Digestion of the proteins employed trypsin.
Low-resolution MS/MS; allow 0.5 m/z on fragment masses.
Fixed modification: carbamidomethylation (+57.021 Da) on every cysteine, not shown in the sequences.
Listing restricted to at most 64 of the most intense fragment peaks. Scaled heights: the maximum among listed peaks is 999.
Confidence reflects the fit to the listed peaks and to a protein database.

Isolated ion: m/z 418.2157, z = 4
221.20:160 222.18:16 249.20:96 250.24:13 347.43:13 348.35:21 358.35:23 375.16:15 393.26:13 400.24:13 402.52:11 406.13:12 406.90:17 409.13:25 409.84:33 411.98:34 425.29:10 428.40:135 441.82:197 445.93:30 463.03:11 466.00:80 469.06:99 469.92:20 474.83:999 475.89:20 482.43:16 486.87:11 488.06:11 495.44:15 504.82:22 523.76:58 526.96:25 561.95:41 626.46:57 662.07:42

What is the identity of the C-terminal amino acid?
That is arginine (R).

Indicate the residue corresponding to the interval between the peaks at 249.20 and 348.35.
The two peaks differ by 99.15; this matches valine (V), residue mass 99.07.

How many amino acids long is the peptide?
Number of residues: 14.

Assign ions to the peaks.
504.82 y8++; 561.95 y9++ +N; 626.46 y10++ +E; 474.83 y12+++ +VA; 249.20 b2 +TF; 348.35 b3 +V; 358.35 b7-H2O++; 221.20 a2

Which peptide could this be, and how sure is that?
TFVAENADEKPHRR
Certainty: 0.99

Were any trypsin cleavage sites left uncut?
Total missed: 1 (after R13).

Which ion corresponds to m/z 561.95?
The signal at m/z 561.95 is annotated y9++: the last 9 residues (NADEKPHRR), charge 2+.

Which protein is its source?
Beta-arrestin-1 (CGI_10017761, K1QR59), residues 153 to 166 (shared; other genes: 2).